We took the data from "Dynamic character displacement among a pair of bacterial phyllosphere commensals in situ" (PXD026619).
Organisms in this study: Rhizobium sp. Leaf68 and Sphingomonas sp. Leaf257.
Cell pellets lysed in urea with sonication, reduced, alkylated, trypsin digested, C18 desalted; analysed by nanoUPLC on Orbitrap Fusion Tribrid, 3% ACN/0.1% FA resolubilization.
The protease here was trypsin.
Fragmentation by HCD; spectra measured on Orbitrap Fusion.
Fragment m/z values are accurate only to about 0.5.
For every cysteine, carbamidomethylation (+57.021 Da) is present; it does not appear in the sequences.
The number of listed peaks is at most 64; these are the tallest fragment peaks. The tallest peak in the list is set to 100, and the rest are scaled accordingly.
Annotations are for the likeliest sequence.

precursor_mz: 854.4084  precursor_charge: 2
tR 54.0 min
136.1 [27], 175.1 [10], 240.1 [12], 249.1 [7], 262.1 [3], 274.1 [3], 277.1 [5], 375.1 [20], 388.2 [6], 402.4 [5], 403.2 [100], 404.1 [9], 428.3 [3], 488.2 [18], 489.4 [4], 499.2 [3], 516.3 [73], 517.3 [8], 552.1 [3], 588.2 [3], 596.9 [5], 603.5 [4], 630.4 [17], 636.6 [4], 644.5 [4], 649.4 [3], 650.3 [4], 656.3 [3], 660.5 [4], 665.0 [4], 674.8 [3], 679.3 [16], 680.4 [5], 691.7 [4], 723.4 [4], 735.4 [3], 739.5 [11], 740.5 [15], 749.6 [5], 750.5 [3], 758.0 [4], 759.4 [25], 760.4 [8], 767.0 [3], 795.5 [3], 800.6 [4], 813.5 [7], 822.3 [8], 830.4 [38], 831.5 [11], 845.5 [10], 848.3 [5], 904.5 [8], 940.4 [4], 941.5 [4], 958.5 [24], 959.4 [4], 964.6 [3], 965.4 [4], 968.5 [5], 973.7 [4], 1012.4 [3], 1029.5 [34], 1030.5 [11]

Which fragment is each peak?
175.1 y1 +R, 274.1 y2 +V, 388.2 y3 +N, 516.3 y4 +Q, 630.4 y5 +N, 759.4 y6 +E, 830.4 y7 +A, 958.5 y8 +Q, 1029.5 y9 +A, 240.1 b2 +[Gln->pyro-Glu]-QQ, 403.2 b3 +Y, 679.3 b5 +LY, 940.4 y8-18, 1012.4 y9-17, 499.2 b4-17, 375.1 a3, 488.2 a4, 845.5 parent-18^2, 136.1 Imm-Y, 404.1 b3 iso1, 517.3 y4 iso1, 680.4 b5 iso1, 760.4 y6 iso1, 831.5 y7 iso1, 959.4 y8 iso1, 1030.5 y9 iso1

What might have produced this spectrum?
[Gln->pyro-Glu]-QQYLYAQAENQNVR
Match confidence: 99%

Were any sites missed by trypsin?
Zero missed sites.

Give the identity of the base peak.
The signal at m/z 403.2 is annotated b3: the first 3 residues (QQY), charge 1+.

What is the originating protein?
Protein GrpE (grpE, A0ABU5LU01, Sphingomonas sanguinis), residues 42 to 55.

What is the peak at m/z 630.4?
The peak at m/z 630.4 is assigned to y5, which represents the last 5 residues (NQNVR), charge 1+.